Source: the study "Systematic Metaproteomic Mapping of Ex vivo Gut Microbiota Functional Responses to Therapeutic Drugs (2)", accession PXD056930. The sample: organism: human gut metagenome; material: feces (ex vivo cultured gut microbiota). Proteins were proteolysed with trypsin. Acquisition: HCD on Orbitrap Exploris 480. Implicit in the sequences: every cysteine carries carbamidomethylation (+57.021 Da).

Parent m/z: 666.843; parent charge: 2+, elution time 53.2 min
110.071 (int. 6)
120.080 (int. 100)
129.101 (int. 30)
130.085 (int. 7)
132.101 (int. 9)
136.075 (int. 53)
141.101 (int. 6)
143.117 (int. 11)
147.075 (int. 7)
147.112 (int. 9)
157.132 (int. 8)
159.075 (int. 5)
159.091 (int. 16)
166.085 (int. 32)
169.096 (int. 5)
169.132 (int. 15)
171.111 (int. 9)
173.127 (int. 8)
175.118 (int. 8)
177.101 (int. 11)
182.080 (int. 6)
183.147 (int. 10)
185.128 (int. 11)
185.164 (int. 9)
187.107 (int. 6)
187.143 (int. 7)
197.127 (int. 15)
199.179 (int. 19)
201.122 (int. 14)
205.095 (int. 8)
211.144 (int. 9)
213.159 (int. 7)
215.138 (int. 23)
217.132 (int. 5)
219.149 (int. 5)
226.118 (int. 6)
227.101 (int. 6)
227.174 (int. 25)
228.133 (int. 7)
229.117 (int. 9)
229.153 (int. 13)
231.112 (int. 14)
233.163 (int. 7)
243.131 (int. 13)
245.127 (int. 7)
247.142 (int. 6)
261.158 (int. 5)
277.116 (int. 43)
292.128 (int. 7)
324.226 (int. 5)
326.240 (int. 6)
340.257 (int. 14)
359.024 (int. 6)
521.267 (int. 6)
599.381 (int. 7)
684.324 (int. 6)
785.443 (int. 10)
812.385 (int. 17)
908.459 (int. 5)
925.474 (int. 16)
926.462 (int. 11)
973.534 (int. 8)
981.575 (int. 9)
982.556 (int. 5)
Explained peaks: {"166.09": "y1 +F", "521.27": "b5", "684.32": "b6 +Y", "812.39": "b7 +Q", "925.47": "b8 +L", "277.12": "y2-H2O", "120.08": "Imm-F", "136.08": "Imm-Y"}
Possible peptides:
- KSTGFYQLIEF: confident, 99%
PTMs: none
Chemical formula: C64H93N13O18
Theoretical neutral mass: 1331.6762 Da
Share of listed intensity explained: 34%